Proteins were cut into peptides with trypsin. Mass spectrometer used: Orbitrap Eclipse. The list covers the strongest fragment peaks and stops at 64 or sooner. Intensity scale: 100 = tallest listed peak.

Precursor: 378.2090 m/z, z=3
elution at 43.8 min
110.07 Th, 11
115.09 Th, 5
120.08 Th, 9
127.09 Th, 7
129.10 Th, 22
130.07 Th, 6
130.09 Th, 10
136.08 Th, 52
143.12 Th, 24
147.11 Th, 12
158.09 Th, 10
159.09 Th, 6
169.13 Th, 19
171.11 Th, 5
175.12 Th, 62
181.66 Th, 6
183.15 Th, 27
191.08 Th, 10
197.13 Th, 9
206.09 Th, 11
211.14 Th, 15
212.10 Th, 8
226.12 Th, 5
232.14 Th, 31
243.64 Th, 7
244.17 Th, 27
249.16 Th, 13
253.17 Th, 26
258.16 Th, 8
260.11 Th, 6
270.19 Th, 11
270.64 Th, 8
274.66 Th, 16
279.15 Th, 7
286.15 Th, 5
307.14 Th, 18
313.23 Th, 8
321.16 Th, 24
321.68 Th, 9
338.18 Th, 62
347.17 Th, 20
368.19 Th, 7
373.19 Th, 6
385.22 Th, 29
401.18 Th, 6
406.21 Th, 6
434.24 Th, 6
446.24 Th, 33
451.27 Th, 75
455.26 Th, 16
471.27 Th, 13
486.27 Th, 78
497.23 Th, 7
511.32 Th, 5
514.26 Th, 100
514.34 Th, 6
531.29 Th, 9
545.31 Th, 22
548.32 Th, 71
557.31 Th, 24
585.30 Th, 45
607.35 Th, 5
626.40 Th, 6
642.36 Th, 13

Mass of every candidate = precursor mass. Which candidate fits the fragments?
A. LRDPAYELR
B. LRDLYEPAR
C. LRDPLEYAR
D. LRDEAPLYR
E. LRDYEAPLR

D
Matches (b and y ions) = 3 for A, 3 for B, 3 for C, 9 for D and 3 for E.

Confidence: firm
Peak assignments: 514.26 [b_4], 486.27 [a_4], 451.27 [y_3], 548.32 [y_4], 175.12 [y_1], 338.18 [y_2], 136.08 [imm(Y)], 585.30 [b_5], 385.22 [b_3], 183.15 [internal-PL-CO], 253.17 [b_2-NH3], 321.16 [y_2-NH3], 557.31 [a_5], 274.66 [y_4^2], 211.14 [internal-PL], 270.19 [b_2], 158.09 [y_1-NH3], 531.29 [y_4-NH3], 368.19 [b_3-NH3], 127.09 [b_2-NH3^2], 497.23 [b_4-NH3], 401.18 [internal-RDE], 434.24 [y_3-NH3]